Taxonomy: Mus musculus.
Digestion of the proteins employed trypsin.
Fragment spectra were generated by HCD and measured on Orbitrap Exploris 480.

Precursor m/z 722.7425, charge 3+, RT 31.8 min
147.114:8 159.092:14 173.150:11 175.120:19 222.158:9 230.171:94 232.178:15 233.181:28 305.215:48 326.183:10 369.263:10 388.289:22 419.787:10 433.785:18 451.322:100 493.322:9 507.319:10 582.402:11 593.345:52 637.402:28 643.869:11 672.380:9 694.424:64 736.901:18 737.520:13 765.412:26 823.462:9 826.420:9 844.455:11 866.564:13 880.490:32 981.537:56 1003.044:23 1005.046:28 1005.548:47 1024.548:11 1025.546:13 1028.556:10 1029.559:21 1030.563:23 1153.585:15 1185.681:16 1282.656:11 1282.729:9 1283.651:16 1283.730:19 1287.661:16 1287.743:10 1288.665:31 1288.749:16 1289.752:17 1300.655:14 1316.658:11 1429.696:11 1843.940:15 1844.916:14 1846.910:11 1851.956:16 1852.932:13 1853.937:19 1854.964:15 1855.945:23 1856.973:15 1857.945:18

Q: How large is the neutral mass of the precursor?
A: That works out to 2165.206 Da: (m/z − 1.00728) × 3.

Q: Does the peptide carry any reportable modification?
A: Yes, it has a TMTpro tag on the N-terminus, a TMTpro tag on K1 and a TMTpro tag on K11.

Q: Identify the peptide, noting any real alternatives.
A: (tmtpro)-K(tmtpro)EFGDTGEGWK(tmtpro)
Match probability: 99%
Runners-up: none close

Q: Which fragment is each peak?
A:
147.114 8 ?
159.092 14 imm(W)
173.150 11 ?
175.120 19 ?
222.158 9 ?
230.171 94 ?
232.178 15 ?
233.181 28 ?
305.215 48 tag ion
326.183 10 ?
369.263 10 b1++
388.289 22 ?
419.787 10 ?
433.785 18 b2++
451.322 100 y1
493.322 9 ?
507.319 10 b3++
582.402 11 ?
593.345 52 b5++
637.402 28 y2
643.869 11 b6++
672.380 9 b7++
694.424 64 y3
736.901 18 b8++
737.520 13 b1
765.412 26 b9++
823.462 9 y4
826.420 9 ?
844.455 11 ?
866.564 13 b2
880.490 32 y5
981.537 56 y6
1003.044 23 ?
1005.046 28 ?
1005.548 47 ?
1024.548 11 ?
1025.546 13 ?
1028.556 10 ?
1029.559 21 ?
1030.563 23 ?
1153.585 15 y8
1185.681 16 b5
1282.656 11 y9-H2O
1282.729 9 ?
1283.651 16 y9-H2O isotope
1283.730 19 ?
1287.661 16 ?
1287.743 10 ?
1288.665 31 ?
1288.749 16 ?
1289.752 17 ?
1300.655 14 y9
1316.658 11 ?
1429.696 11 y10
1843.940 15 ?
1844.916 14 ?
1846.910 11 ?
1851.956 16 ?
1852.932 13 ?
1853.937 19 ?
1854.964 15 ?
1855.945 23 ?
1856.973 15 ?
1857.945 18 ?